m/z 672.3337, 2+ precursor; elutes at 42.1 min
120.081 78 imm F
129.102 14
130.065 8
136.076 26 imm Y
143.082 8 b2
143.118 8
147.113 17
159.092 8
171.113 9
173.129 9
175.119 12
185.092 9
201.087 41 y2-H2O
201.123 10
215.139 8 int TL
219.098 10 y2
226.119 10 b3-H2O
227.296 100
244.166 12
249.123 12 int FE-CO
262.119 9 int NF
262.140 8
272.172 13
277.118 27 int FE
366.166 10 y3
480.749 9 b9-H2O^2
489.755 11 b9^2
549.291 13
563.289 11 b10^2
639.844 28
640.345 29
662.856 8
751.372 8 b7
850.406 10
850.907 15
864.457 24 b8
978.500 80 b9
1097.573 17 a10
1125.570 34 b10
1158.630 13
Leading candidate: AATSRYTLNFEA
Est. probability: 85%
Calculated mass: 1342.6517 Da; Share of listed intensity explained: 55%; Bond coverage: 5 of 11; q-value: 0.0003; Observed mass: 1342.653 Da; Specificity: one end was not made by the enzyme; Stretches of unproven order: T3-T7, E11-A12

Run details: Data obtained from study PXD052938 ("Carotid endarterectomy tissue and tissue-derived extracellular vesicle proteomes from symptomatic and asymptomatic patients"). Sample organism: Homo sapiens. Protein digestion was performed with trypsin. The fragmentation method was HCD, and the measurements were made on Orbitrap Exploris 480.